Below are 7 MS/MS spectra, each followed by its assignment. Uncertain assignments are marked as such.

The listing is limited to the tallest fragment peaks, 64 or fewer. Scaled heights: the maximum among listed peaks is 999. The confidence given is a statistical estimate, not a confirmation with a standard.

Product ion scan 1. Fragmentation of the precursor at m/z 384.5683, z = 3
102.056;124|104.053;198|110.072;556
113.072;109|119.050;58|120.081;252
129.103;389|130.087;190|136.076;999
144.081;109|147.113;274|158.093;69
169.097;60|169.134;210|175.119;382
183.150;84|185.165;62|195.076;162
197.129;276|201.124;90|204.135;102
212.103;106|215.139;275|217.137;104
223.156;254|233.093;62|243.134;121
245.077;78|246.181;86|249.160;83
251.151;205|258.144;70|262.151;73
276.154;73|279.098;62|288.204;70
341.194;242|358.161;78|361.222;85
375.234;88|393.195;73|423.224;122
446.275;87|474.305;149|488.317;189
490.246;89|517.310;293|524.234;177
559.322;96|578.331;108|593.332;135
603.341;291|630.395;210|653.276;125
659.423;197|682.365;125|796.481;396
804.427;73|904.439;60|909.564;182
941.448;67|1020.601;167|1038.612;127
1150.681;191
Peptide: LELHK(cam)LVSR
Reliability: moderate, 75%
Ion assignments:
102.056;124 "immonium E"|104.053;198 "unassigned"|110.072;556 "immonium H"
113.072;109 "unassigned"|119.050;58 "unassigned"|120.081;252 "unassigned"
129.103;389 "unassigned"|130.087;190 "unassigned"|136.076;999 "unassigned"
144.081;109 "unassigned"|147.113;274 "unassigned"|158.093;69 "y1-NH3"
169.097;60 "unassigned"|169.134;210 "unassigned"|175.119;382 "y1"
183.150;84 "unassigned"|185.165;62 "unassigned"|195.076;162 "unassigned"
197.129;276 "unassigned"|201.124;90 "unassigned"|204.135;102 "unassigned"
212.103;106 "unassigned"|215.139;275 "a2"|217.137;104 "unassigned"
223.156;254 "unassigned"|233.093;62 "unassigned"|243.134;121 "b2"
245.077;78 "unassigned"|246.181;86 "unassigned"|249.160;83 "unassigned"
251.151;205 "unassigned"|258.144;70 "unassigned"|262.151;73 "y2"
276.154;73 "unassigned"|279.098;62 "unassigned"|288.204;70 "unassigned"
341.194;242 "unassigned"|358.161;78 "unassigned"|361.222;85 "y3"
375.234;88 "unassigned"|393.195;73 "unassigned"|423.224;122 "unassigned"
446.275;87 "unassigned"|474.305;149 "y4"|488.317;189 "unassigned"
490.246;89 "unassigned"|517.310;293 "unassigned"|524.234;177 "unassigned"
559.322;96 "unassigned"|578.331;108 "unassigned"|593.332;135 "unassigned"
603.341;291 "unassigned"|630.395;210 "unassigned"|653.276;125 "unassigned"
659.423;197 "y5"|682.365;125 "unassigned"|796.481;396 "y6"
804.427;73 "unassigned"|904.439;60 "unassigned"|909.564;182 "y7"
941.448;67 "unassigned"|1020.601;167 "y8-H2O"|1038.612;127 "y8"
1150.681;191 "unassigned"

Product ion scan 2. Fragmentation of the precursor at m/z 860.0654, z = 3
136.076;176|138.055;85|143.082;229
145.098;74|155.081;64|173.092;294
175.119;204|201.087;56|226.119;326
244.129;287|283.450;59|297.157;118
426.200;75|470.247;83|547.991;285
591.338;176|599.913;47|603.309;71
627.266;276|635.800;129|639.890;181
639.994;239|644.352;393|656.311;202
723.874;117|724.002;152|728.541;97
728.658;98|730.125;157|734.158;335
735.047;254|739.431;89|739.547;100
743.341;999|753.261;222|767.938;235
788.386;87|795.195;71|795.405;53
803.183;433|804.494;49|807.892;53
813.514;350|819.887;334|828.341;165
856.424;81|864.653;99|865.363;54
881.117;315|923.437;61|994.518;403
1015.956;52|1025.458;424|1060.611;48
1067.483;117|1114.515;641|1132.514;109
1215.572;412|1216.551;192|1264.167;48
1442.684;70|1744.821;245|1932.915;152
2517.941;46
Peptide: AATAESNSTGGSTNLTGSNISGEGTHR as its M+1 isotope
Reliability: very strong, 99%
Modified residues: none | Intensity explained: 38% | Bonds covered: 14 of 26 | Organism: Trypanosoma brucei
Ion assignments:
136.076;176 "unassigned"|138.055;85 "unassigned"|143.082;229 "b2"
145.098;74 "unassigned"|155.081;64 "unassigned"|173.092;294 "unassigned"
175.119;204 "y1"|201.087;56 "unassigned"|226.119;326 "b3-H2O"
244.129;287 "b3"|283.450;59 "unassigned"|297.157;118 "b4-H2O"
426.200;75 "b5-H2O"|470.247;83 "y4"|547.991;285 "unassigned"
591.338;176 "unassigned"|599.913;47 "unassigned"|603.309;71 "unassigned"
627.266;276 "b7-H2O"|635.800;129 "unassigned"|639.890;181 "unassigned"
639.994;239 "unassigned"|644.352;393 "unassigned"|656.311;202 "y6"
723.874;117 "unassigned"|724.002;152 "unassigned"|728.541;97 "unassigned"
728.658;98 "unassigned"|730.125;157 "unassigned"|734.158;335 "unassigned"
735.047;254 "unassigned"|739.431;89 "unassigned"|739.547;100 "unassigned"
743.341;999 "y7"|753.261;222 "unassigned"|767.938;235 "unassigned"
788.386;87 "unassigned"|795.195;71 "unassigned"|795.405;53 "unassigned"
803.183;433 "unassigned"|804.494;49 "unassigned"|807.892;53 "unassigned"
813.514;350 "unassigned"|819.887;334 "unassigned"|828.341;165 "unassigned"
856.424;81 "y8"|864.653;99 "unassigned"|865.363;54 "unassigned"
881.117;315 "unassigned"|923.437;61 "y19++"|994.518;403 "unassigned"
1015.956;52 "unassigned"|1025.458;424 "unassigned"|1060.611;48 "unassigned"
1067.483;117 "y22++"|1114.515;641 "y11"|1132.514;109 "unassigned"
1215.572;412 "y12"|1216.551;192 "unassigned"|1264.167;48 "unassigned"
1442.684;70 "y14"|1744.821;245 "y18"|1932.915;152 "y20"
2517.941;46 "unassigned"

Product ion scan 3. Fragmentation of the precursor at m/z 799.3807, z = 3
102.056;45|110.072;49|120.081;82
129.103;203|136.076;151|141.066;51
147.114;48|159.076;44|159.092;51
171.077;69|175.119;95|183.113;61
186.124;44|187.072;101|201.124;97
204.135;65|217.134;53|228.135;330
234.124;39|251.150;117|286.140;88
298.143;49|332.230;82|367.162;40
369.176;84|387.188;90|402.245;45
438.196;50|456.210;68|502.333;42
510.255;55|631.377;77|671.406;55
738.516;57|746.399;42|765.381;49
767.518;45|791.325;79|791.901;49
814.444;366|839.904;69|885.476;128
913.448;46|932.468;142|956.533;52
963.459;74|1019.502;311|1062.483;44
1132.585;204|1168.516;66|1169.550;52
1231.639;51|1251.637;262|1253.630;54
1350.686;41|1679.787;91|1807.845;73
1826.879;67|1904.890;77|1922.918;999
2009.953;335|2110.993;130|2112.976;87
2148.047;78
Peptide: ADVTSPFGSC(cam)E(me)VISGEDEGLKGK
Reliability: strong, 85%
Modified residues: carbamidomethylation on C10 and methylation on E11 | Mass error: -0.4 ppm | Intensity explained: 55% | Bonds covered: 14 of 22 | Organism: Trypanosoma brucei
Ion assignments:
102.056;45 "immonium E"|110.072;49 "unassigned"|120.081;82 "immonium F"
129.103;203 "y1-H2O"|136.076;151 "unassigned"|141.066;51 "unassigned"
147.114;48 "y1"|159.076;44 "a2"|159.092;51 "unassigned"
171.077;69 "unassigned"|175.119;95 "unassigned"|183.113;61 "internal VT-H2O"
186.124;44 "y2-H2O"|187.072;101 "b2"|201.124;97 "internal VT"
204.135;65 "y2"|217.134;53 "unassigned"|228.135;330 "unassigned"
234.124;39 "unassigned"|251.150;117 "unassigned"|286.140;88 "b3"
298.143;49 "unassigned"|332.230;82 "y3"|367.162;40 "unassigned"
369.176;84 "b4-H2O"|387.188;90 "b4"|402.245;45 "unassigned"
438.196;50 "unassigned"|456.210;68 "b5-H2O"|502.333;42 "y5"
510.255;55 "y10++"|631.377;77 "y6"|671.406;55 "unassigned"
738.516;57 "unassigned"|746.399;42 "y7"|765.381;49 "unassigned"
767.518;45 "unassigned"|791.325;79 "unassigned"|791.901;49 "unassigned"
814.444;366 "unassigned"|839.904;69 "y16++"|885.476;128 "unassigned"
913.448;46 "unassigned"|932.468;142 "y9"|956.533;52 "unassigned"
963.459;74 "unassigned"|1019.502;311 "y10"|1062.483;44 "unassigned"
1132.585;204 "y11"|1168.516;66 "unassigned"|1169.550;52 "unassigned"
1231.639;51 "unassigned"|1251.637;262 "unassigned"|1253.630;54 "unassigned"
1350.686;41 "unassigned"|1679.787;91 "unassigned"|1807.845;73 "y17-H2O"
1826.879;67 "unassigned"|1904.890;77 "y18-H2O"|1922.918;999 "y18"
2009.953;335 "y19"|2110.993;130 "y20"|2112.976;87 "unassigned"
2148.047;78 "unassigned"

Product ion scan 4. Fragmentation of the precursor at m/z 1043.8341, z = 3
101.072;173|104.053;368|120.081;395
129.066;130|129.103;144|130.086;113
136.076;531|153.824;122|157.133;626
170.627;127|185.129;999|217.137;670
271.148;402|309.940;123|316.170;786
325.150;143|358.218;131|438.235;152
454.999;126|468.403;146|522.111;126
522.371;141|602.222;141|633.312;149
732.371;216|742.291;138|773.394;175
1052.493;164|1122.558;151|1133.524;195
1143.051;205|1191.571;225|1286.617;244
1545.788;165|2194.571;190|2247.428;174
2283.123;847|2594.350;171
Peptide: ALMLEC(cam)EGFEQYISGVILH(cam)DETVYQK
Reliability: very weak, 30%
Ion assignments:
101.072;173 "immonium Q"|104.053;368 "immonium M"|120.081;395 "immonium F"
129.066;130 "unassigned"|129.103;144 "y1-H2O"|130.086;113 "y1-NH3"
136.076;531 "immonium Y"|153.824;122 "unassigned"|157.133;626 "a2"
170.627;127 "unassigned"|185.129;999 "b2"|217.137;670 "unassigned"
271.148;402 "unassigned"|309.940;123 "unassigned"|316.170;786 "b3"
325.150;143 "unassigned"|358.218;131 "internal LML"|438.235;152 "y3"
454.999;126 "unassigned"|468.403;146 "unassigned"|522.111;126 "unassigned"
522.371;141 "unassigned"|602.222;141 "unassigned"|633.312;149 "unassigned"
732.371;216 "unassigned"|742.291;138 "unassigned"|773.394;175 "y13++"
1052.493;164 "unassigned"|1122.558;151 "unassigned"|1133.524;195 "unassigned"
1143.051;205 "unassigned"|1191.571;225 "unassigned"|1286.617;244 "y21++"
1545.788;165 "y13"|2194.571;190 "unassigned"|2247.428;174 "unassigned"
2283.123;847 "y19"|2594.350;171 "unassigned"

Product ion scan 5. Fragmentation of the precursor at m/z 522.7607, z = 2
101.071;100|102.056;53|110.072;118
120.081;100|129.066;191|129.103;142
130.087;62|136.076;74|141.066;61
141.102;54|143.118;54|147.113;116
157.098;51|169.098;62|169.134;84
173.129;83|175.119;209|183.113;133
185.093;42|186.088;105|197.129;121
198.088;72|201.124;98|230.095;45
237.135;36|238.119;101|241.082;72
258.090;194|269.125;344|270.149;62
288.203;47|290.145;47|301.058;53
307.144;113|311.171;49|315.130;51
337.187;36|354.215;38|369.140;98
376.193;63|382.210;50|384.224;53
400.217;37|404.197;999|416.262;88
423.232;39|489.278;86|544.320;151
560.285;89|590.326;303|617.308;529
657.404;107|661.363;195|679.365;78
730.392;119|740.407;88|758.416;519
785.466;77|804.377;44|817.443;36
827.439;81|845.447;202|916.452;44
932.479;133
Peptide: AGGT(fo)IGGVPC(cam)K
Reliability: strong, 90%
Modified residues: formylation on T4 and carbamidomethylation on C10 | Mass error: -0.1 ppm | Intensity explained: 35% | Bonds covered: 8 of 10 | Organism: Trypanosoma brucei
Ion assignments:
101.071;100 "a2"|102.056;53 "unassigned"|110.072;118 "unassigned"
120.081;100 "unassigned"|129.066;191 "b2"|129.103;142 "y1-H2O"
130.087;62 "y1-NH3"|136.076;74 "unassigned"|141.066;61 "unassigned"
141.102;54 "unassigned"|143.118;54 "unassigned"|147.113;116 "y1"
157.098;51 "unassigned"|169.098;62 "unassigned"|169.134;84 "unassigned"
173.129;83 "unassigned"|175.119;209 "unassigned"|183.113;133 "unassigned"
185.093;42 "unassigned"|186.088;105 "b3"|197.129;121 "unassigned"
198.088;72 "unassigned"|201.124;98 "unassigned"|230.095;45 "unassigned"
237.135;36 "unassigned"|238.119;101 "unassigned"|241.082;72 "unassigned"
258.090;194 "unassigned"|269.125;344 "unassigned"|270.149;62 "unassigned"
288.203;47 "unassigned"|290.145;47 "unassigned"|301.058;53 "unassigned"
307.144;113 "y2"|311.171;49 "internal GGVP"|315.130;51 "b4"
337.187;36 "unassigned"|354.215;38 "unassigned"|369.140;98 "unassigned"
376.193;63 "unassigned"|382.210;50 "unassigned"|384.224;53 "unassigned"
400.217;37 "unassigned"|404.197;999 "y3"|416.262;88 "unassigned"
423.232;39 "unassigned"|489.278;86 "unassigned"|544.320;151 "unassigned"
560.285;89 "y5"|590.326;303 "unassigned"|617.308;529 "y6"
657.404;107 "unassigned"|661.363;195 "unassigned"|679.365;78 "unassigned"
730.392;119 "y7"|740.407;88 "unassigned"|758.416;519 "unassigned"
785.466;77 "unassigned"|804.377;44 "unassigned"|817.443;36 "unassigned"
827.439;81 "unassigned"|845.447;202 "unassigned"|916.452;44 "y9"
932.479;133 "unassigned"

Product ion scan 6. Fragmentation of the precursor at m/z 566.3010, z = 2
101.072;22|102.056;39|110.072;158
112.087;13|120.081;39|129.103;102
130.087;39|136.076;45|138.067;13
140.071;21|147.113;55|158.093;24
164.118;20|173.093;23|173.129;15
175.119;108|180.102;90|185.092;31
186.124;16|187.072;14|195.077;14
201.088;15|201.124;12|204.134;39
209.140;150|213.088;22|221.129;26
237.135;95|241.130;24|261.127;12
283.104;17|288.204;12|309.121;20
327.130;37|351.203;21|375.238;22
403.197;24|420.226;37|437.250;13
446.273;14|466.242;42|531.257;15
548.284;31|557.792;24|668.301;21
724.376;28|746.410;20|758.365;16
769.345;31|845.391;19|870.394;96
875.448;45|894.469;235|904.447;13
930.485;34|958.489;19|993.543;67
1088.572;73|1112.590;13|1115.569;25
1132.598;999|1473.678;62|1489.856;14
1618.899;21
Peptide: HVTNIEYVR as its M+1 isotope
Reliability: strong, 95%
Modified residues: none | Intensity explained: 29% | Bonds covered: 4 of 8 | Organism: Trypanosoma brucei
Ion assignments:
101.072;22 "unassigned"|102.056;39 "immonium E"|110.072;158 "immonium H"
112.087;13 "immonium R-NH3"|120.081;39 "unassigned"|129.103;102 "unassigned"
130.087;39 "unassigned"|136.076;45 "immonium Y"|138.067;13 "unassigned"
140.071;21 "unassigned"|147.113;55 "unassigned"|158.093;24 "y1-NH3"
164.118;20 "unassigned"|173.093;23 "unassigned"|173.129;15 "unassigned"
175.119;108 "y1"|180.102;90 "unassigned"|185.092;31 "unassigned"
186.124;16 "unassigned"|187.072;14 "unassigned"|195.077;14 "unassigned"
201.088;15 "unassigned"|201.124;12 "unassigned"|204.134;39 "unassigned"
209.140;150 "a2"|213.088;22 "unassigned"|221.129;26 "unassigned"
237.135;95 "b2"|241.130;24 "unassigned"|261.127;12 "unassigned"
283.104;17 "unassigned"|288.204;12 "unassigned"|309.121;20 "unassigned"
327.130;37 "unassigned"|351.203;21 "unassigned"|375.238;22 "unassigned"
403.197;24 "unassigned"|420.226;37 "y3-NH3"|437.250;13 "y3"
446.273;14 "unassigned"|466.242;42 "unassigned"|531.257;15 "unassigned"
548.284;31 "b5-NH3"|557.792;24 "unassigned"|668.301;21 "unassigned"
724.376;28 "unassigned"|746.410;20 "unassigned"|758.365;16 "unassigned"
769.345;31 "unassigned"|845.391;19 "unassigned"|870.394;96 "unassigned"
875.448;45 "unassigned"|894.469;235 "y7"|904.447;13 "unassigned"
930.485;34 "unassigned"|958.489;19 "unassigned"|993.543;67 "y8"
1088.572;73 "unassigned"|1112.590;13 "unassigned"|1115.569;25 "unassigned"
1132.598;999 "unassigned"|1473.678;62 "unassigned"|1489.856;14 "unassigned"
1618.899;21 "unassigned"

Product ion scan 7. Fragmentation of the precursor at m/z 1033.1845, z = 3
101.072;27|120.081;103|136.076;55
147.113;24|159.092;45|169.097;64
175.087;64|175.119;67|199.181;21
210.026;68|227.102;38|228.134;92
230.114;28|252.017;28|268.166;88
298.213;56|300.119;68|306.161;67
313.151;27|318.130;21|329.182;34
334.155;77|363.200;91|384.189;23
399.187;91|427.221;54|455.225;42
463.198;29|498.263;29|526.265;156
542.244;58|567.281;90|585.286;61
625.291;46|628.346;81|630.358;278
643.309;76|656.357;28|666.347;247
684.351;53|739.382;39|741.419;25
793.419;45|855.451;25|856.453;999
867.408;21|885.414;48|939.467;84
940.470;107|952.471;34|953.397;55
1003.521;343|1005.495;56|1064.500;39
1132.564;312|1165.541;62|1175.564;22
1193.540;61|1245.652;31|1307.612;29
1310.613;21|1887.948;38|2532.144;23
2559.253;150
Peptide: ETSVPAVPSQAAAPTEVDTLEFPEPAVSTR as its M+1 isotope
Reliability: strong, 90%
Modified residues: none | Intensity explained: 65% | Bonds covered: 11 of 29 | Organism: Trypanosoma brucei
Ion assignments:
101.072;27 "immonium Q"|120.081;103 "immonium F"|136.076;55 "unassigned"
147.113;24 "unassigned"|159.092;45 "unassigned"|169.097;64 "internal PA"
175.087;64 "unassigned"|175.119;67 "y1"|199.181;21 "unassigned"
210.026;68 "unassigned"|227.102;38 "internal PE"|228.134;92 "unassigned"
230.114;28 "unassigned"|252.017;28 "unassigned"|268.166;88 "internal VPA"
298.213;56 "unassigned"|300.119;68 "b3-H2O"|306.161;67 "unassigned"
313.151;27 "internal PSQ"|318.130;21 "b3"|329.182;34 "unassigned"
334.155;77 "unassigned"|363.200;91 "y3"|384.189;23 "internal PSQA"
399.187;91 "b4-H2O"|427.221;54 "internal PTEV"|455.225;42 "internal PSQAA"
463.198;29 "unassigned"|498.263;29 "unassigned"|526.265;156 "internal PSQAAA"
542.244;58 "internal PTEVD"|567.281;90 "b6-H2O"|585.286;61 "b6"
625.291;46 "unassigned"|628.346;81 "unassigned"|630.358;278 "y6"
643.309;76 "unassigned"|656.357;28 "a7"|666.347;247 "b7-H2O"
684.351;53 "b7"|739.382;39 "unassigned"|741.419;25 "unassigned"
793.419;45 "unassigned"|855.451;25 "unassigned"|856.453;999 "y8"
867.408;21 "unassigned"|885.414;48 "unassigned"|939.467;84 "unassigned"
940.470;107 "unassigned"|952.471;34 "unassigned"|953.397;55 "unassigned"
1003.521;343 "y9"|1005.495;56 "unassigned"|1064.500;39 "unassigned"
1132.564;312 "y10"|1165.541;62 "unassigned"|1175.564;22 "unassigned"
1193.540;61 "unassigned"|1245.652;31 "y11"|1307.612;29 "unassigned"
1310.613;21 "unassigned"|1887.948;38 "y17"|2532.144;23 "unassigned"
2559.253;150 "unassigned"

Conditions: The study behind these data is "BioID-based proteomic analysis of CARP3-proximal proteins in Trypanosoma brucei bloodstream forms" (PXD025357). The sample derives from Trypanosoma brucei. Digestion enzyme: trypsin. What were the spectra measured on? Q Exactive. Note that fragments of known charge are reported as if singly charged.